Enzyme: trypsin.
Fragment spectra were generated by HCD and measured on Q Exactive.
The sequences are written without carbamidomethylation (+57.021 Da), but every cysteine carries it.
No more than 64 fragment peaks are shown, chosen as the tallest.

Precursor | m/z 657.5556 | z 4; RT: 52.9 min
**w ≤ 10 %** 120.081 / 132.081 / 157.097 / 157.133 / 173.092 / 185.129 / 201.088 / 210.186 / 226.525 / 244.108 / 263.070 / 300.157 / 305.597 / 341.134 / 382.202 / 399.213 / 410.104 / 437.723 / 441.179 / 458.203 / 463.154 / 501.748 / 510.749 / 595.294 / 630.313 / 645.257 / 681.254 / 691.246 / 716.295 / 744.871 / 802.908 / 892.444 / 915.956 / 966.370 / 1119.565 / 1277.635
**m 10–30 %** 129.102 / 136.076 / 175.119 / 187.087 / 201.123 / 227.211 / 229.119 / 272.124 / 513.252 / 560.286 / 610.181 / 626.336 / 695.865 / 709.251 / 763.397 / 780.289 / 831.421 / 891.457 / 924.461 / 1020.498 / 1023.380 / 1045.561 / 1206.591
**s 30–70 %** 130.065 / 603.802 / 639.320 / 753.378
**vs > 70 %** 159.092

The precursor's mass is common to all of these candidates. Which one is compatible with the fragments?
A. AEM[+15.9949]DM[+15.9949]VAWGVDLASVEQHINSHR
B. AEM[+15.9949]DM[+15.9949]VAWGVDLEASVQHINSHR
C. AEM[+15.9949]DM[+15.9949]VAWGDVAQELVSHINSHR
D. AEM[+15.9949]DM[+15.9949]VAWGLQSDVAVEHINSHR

A; AEM[+15.9949]DM[+15.9949]VAWGVDLASVEQHINSHR. Matched fragment ions of the b and y series: 27 for A, 21 for B, 17 for C and 17 for D.

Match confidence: 0.99
Peak identities: y1 +R = 175.119; y3 +SH = 399.213; y4 +N = 513.252; y5 +I = 626.336; y6 +H = 763.397; y6^2 = 382.202; y7 +Q = 891.457; y8 +E = 1020.498; y8^2 = 510.749; y9 +V = 1119.565; y9^2 = 560.286; y10 +S = 1206.591; y10^2 = 603.802; y11 +A = 1277.635; y11^2 = 639.320; y12^2 +L = 695.865; y13^2 +D = 753.378; y14^2 +V = 802.908; y15^2 +G = 831.421; y16^2 +W = 924.461; b2 +AE = 201.088; b4 +M[+15.9949]D = 463.154; b5 +M[+15.9949] = 610.181; b6 +V = 709.251; b7 +A = 780.289; b8 +W = 966.370; b9 +G = 1023.380; y7-NH3^2 = 437.723; y8-H2O^2 = 501.748; y10-NH3^2 = 595.294; y11-H2O^2 = 630.313; y13-NH3^2 = 744.871; y16-NH3^2 = 915.956; b6-CH4SO = 645.257; b6-H2O = 691.246; b7-CH4SO = 716.295; a2 = 173.092; a6 = 681.254; internal GV-CO = 129.102; internal GV = 157.097; internal LA-CO = 157.133; internal LA = 185.129; internal DL-CO = 201.123; internal DL = 229.119; internal WG = 244.108; internal M[+15.9949]D = 263.070; internal GVD = 272.124; internal DLA = 300.157; internal M[+15.9949]DM[+15.9949] = 410.104; internal WGVD = 458.203; imm(W) = 159.092